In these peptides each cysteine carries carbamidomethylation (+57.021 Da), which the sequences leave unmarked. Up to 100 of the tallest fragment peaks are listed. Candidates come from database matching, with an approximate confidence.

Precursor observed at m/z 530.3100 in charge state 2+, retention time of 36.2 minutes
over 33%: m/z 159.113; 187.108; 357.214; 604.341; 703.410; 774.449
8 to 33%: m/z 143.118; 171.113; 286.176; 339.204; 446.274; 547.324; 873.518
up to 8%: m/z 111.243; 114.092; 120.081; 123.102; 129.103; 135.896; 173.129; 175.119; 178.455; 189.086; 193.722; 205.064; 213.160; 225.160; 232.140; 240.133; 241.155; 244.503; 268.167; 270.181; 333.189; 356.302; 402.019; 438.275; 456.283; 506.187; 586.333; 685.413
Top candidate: SVVAVGTLTGR
Probability: 99%
Modified residues: none
Chemical formula: C45H82N14O15
Theoretical neutral mass: 1058.6084 Da
Precursor error: -2.8 ppm
Bonds covered: 9 of 10
From protein: Echinoderm microtubule-associated protein-like 1 (EML1, O00423)
Position in protein: 597-607
Protein's organism: Homo sapiens
Identified fragments: 175.119 y1, 232.140 y2, 333.189 y3, 446.274 y4, 547.324 y5, 604.341 y6, 703.410 y7, 774.449 y8, 873.518 y9, 187.108 b2, 286.176 b3, 357.214 b4, 456.283 b5, 586.333 y6-18, 268.167 b3-18, 339.204 b4-18, 438.275 b5-18, 159.113 a2, 143.118 internal-VA-28, 171.113 internal-VA, 270.181 internal-VVA

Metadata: Species of origin: Homo sapiens. Fragmentation by HCD.